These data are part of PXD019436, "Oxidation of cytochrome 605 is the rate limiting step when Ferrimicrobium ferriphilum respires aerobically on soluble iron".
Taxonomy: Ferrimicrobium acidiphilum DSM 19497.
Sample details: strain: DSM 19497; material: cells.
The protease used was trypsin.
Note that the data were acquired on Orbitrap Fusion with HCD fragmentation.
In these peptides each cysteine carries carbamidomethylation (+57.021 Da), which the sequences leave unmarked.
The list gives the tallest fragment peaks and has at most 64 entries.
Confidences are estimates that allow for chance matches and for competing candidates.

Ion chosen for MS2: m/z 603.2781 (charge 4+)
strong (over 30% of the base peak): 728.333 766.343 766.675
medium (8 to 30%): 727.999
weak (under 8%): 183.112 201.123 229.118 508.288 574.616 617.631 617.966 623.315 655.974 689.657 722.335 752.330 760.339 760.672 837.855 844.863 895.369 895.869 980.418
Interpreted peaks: a2 = 201.123, b2 = 229.118, y4 = 508.288, y13^3 = 574.616, y14^3 = 617.631, y14^3 isotope = 617.966, y5 = 623.315, y15^3 = 655.974, y16^3 = 689.657, y17^3 = 727.999, y17^3 isotope = 728.333, y18^3 = 766.343, y18^3 isotope = 766.675, b13^2 = 844.863, b16^2 = 980.418
Call: IDDTDEERNREEWVDGIYR - 0.99
Mods: none; Elemental formula: C101H152N30O39; Calculated mass: 2409.0833 Da; Explained intensity: 91%; Protein match: Glutamate--tRNA ligase (gltX, A0A0D8FW12); Neutral mass: 2409.083 Da; Residues whose order the peaks leave open: E7-W13, I17-R19